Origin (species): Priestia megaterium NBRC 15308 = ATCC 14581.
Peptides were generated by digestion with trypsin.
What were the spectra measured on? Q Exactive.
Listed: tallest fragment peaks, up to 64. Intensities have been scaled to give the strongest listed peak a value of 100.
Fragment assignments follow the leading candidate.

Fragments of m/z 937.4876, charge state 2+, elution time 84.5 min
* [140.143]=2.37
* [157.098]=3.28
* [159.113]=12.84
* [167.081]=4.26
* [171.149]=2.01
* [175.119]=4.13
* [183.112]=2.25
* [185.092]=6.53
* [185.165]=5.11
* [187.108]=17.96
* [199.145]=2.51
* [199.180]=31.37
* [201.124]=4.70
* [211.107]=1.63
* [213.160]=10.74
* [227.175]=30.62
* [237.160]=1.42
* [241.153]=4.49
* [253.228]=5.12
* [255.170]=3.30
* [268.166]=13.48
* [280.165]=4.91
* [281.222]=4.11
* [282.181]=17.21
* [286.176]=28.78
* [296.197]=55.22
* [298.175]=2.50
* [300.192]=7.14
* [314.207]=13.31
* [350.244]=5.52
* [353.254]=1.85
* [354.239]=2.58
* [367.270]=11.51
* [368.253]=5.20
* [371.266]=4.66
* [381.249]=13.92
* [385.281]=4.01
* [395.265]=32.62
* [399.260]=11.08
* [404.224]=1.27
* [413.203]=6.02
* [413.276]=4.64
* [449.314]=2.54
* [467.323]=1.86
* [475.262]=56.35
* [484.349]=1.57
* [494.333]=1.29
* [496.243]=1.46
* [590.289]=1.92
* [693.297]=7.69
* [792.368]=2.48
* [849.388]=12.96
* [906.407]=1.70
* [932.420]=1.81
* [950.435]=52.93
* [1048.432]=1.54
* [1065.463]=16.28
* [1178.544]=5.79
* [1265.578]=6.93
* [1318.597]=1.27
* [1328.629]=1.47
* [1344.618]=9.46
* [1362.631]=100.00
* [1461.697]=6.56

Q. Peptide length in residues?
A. Number of residues: 18.

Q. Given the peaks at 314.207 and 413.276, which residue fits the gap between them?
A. The spacing comes out at 99.069. That corresponds to valine (V), residue mass 99.068.

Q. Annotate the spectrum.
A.
- y1 +R, 175.119
- y3 +QT, 404.224
- y4 +A, 475.262
- y5 +D, 590.289
- y6 +C, 693.297
- y7 +V, 792.368
- y8 +G, 849.388
- y9 +T, 950.435
- y10 +D, 1065.463
- y11 +I, 1178.544
- y12 +S, 1265.578
- y13 +P, 1362.631
- y14 +V, 1461.697
- b2 +LI, 227.175
- b3 +S, 314.207
- b4 +V, 413.276
- y9-H2O, 932.420
- y10-NH3, 1048.432
- y13-H2O, 1344.618
- b3-H2O, 296.197
- b4-H2O, 395.265
- b5-H2O, 494.333
- a2, 199.180
- a4, 385.281
- int GV, 157.098
- int SV-CO, 159.113
- int PS-H2O, 167.081
- int VV-CO, 171.149
- int IS-H2O, 183.112
- int PS, 185.092
- int SV, 187.108
- int VV, 199.145
- int IS, 201.124
- int SVV-H2O, 268.166
- int PSI-H2O, 280.165
- int ISV-H2O, 282.181
- int SVV, 286.176
- int PSI, 298.175
- int ISV, 300.192
- int ISVV, 399.260
- int PSID, 413.203

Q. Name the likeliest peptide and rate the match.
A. LISVVPSIDTGVCDAQTR 0.99

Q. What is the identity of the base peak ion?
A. m/z 1362.631: y13, the last 13 residues (PSIDTGVCDAQTR), charge 1+.

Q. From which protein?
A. Thiol peroxidase (tpx, A0A0B6AM22), residues 46 to 63.

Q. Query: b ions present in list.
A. b2, b3 and b4.